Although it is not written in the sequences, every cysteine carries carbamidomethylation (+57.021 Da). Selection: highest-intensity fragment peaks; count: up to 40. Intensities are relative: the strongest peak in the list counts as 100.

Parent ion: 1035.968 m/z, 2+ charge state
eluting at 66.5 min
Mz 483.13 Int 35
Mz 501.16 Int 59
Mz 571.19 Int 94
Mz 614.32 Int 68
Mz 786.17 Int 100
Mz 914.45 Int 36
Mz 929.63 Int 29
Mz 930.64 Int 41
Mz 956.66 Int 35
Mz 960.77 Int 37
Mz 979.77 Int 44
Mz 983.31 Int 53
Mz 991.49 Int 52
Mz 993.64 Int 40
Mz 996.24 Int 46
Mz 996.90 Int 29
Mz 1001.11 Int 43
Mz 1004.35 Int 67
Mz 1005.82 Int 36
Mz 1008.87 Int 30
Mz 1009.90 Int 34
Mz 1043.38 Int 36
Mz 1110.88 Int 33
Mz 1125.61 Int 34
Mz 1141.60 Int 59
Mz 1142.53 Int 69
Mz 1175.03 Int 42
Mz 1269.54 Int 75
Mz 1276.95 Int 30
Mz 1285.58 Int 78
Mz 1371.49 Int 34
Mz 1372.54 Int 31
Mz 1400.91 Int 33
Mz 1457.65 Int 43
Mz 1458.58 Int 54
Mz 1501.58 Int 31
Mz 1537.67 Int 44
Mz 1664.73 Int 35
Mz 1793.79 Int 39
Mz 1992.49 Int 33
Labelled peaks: 571.19 y4; 786.17 y6 +SQ; 914.45 y7 +Q; 1141.60 y9 +LN; 1269.54 y10 +Q; 1457.65 y12 +ST; 501.16 b4; 614.32 b5 +I; 1043.38 b9; 1285.58 b11 +NQ; 483.13 b4-H2O; 1793.79 b15-NH3
Call: (ac)-ELTDISTQLNQSQYM(ox)NQ
Estimated confidence: strong
Not ruled out: none close
PTMs: acetylation on the N-terminus and oxidation on M15; Monoisotopic mass: 2069.9212 Da; Bonds covered: 8 of 16; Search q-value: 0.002

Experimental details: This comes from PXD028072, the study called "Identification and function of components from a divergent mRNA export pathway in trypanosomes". Origin (species): Trypanosoma cruzi Dm28c. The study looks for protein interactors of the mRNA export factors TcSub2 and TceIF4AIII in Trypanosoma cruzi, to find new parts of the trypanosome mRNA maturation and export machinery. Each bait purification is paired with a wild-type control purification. The sample: strain: Dm28c; treatment: pull-down bait TcSub2. The peptides result from digestion with trypsin. Which instrument? LTQ Orbitrap XL ETD. Fragments were measured at unit resolution, so match them within 0.5 m/z.